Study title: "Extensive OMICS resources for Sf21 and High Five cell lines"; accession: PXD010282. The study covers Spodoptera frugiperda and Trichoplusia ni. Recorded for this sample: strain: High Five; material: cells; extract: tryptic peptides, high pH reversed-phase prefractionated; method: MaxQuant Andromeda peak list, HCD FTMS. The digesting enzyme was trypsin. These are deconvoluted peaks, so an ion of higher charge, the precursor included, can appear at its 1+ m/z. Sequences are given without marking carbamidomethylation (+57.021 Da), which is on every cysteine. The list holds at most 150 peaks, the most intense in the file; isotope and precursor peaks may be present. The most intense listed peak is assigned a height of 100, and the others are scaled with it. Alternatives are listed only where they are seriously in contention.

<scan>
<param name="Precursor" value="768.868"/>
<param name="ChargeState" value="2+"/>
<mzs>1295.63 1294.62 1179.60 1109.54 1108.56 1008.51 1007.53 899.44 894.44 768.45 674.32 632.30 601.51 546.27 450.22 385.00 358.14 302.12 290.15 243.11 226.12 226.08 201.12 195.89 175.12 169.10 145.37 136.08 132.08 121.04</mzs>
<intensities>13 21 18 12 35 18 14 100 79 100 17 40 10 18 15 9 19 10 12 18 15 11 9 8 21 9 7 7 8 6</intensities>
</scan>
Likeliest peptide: NQDATIYVGGLDDR - almost certain, 99%
Mods: none; Bond coverage: 8 of 13; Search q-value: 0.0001; Observed mass: 1535.721 Da
Assignments:
- Imm-Y, 136.08
- y1, 175.12
- b2-17, 226.08
- b2, 243.11
- y2, 290.15
- b3, 358.14
- y10-17^2, 546.27
- y6, 632.30
- y8, 894.44
- y9, 1007.53
- y10, 1108.56
- y11, 1179.60
- y12, 1294.62
- y12+i, 1295.63